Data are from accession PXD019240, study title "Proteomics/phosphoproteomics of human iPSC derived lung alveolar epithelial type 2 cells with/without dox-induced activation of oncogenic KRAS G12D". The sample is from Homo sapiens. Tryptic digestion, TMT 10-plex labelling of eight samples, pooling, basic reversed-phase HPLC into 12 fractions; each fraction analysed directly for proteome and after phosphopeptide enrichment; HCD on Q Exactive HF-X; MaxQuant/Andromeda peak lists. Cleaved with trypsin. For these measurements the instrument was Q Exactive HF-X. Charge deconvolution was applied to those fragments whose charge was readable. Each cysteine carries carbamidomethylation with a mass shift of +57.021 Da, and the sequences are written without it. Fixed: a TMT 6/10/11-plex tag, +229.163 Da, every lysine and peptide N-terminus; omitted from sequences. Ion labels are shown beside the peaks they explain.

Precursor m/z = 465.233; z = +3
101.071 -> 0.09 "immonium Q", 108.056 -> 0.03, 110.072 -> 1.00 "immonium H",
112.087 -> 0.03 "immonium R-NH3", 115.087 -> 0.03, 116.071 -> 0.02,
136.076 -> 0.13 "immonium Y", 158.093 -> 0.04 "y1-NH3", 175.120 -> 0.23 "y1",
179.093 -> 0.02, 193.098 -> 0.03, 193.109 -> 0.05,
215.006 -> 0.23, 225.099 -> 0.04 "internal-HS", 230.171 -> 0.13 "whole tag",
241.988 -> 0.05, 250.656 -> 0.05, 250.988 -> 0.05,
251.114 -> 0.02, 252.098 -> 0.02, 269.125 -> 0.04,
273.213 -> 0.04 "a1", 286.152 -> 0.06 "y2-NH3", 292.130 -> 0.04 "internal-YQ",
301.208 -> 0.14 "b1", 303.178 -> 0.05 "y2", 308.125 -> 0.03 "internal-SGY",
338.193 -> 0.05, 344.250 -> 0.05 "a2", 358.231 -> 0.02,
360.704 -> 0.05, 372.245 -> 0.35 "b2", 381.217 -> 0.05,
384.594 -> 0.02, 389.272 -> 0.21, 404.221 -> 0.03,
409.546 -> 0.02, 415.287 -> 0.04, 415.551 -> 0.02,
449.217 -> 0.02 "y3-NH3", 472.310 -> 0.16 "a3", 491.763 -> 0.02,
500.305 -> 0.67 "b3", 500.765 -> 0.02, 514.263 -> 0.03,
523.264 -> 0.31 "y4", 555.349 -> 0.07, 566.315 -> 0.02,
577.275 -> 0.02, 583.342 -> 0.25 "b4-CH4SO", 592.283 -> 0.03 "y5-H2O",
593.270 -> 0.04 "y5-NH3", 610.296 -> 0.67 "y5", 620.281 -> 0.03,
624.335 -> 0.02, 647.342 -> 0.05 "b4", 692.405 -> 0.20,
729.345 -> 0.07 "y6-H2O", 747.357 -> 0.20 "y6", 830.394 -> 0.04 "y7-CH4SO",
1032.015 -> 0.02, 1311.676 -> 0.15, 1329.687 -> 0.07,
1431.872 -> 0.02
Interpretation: AAQM(+15.99)HSGYQR (secure, 99%)
PTMs: oxidation on M4
Matched intensity: 73%
Cleavages seen: 8 of 9
Organism: Homo sapiens
Precursor neutral mass: 1392.677 Da
Order taken from the database: G7-Y8